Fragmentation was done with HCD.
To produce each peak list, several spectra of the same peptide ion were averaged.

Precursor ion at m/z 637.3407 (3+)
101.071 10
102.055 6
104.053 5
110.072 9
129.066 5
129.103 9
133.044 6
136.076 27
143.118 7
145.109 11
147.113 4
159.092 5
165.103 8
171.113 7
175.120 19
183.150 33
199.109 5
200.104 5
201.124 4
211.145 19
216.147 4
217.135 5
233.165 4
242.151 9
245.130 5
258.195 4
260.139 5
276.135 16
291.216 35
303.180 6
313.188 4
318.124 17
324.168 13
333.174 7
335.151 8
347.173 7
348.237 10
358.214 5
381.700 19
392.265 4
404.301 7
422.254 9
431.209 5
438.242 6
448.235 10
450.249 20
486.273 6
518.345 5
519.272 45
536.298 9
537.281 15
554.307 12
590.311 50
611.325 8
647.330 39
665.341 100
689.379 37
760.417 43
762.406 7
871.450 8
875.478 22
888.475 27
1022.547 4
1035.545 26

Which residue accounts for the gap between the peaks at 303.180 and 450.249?
Here the gap is 147.069, a match for phenylalanine (F) with its residue mass of 147.068.

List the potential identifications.
[+144.1021]-ASFSQPLFQAVAAIC[+57.0215]R [0.99]

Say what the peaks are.
imm. Q 101.071, imm. C(cam) 133.044, internal AV-CO 143.118, intact tag 145.109, internal AV 171.113, y1 175.120, internal PL-CO 183.150, internal QA 200.104, internal PL 211.145, b1 216.147, internal AVA 242.151, y4^2+ 260.139, internal FQ 276.135, b2 303.180, internal AVAA 313.188, y2-NH3 318.124, y2 335.151, internal FQA 347.173, internal PLF 358.214, a3 422.254, y3-NH3 431.209, y3 448.235, b3 450.249, internal QPLF 486.273, y4 519.272, b4 537.281, y5 590.311, b5-H2O 647.330, b5 665.341, y6 689.379, y7 760.417, y8-NH3 871.450, b7 875.478, y8 888.475, b8 1022.547, y9 1035.545

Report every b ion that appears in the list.
b1, b2, b3, b4, b5, b7 and b8.

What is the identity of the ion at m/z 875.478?
What appears at m/z 875.478 is b7, namely the first 7 residues (ASFSQPL), charge 1+.

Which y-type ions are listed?
y1, y2, y3, y4, y5, y6, y7, y8 and y9.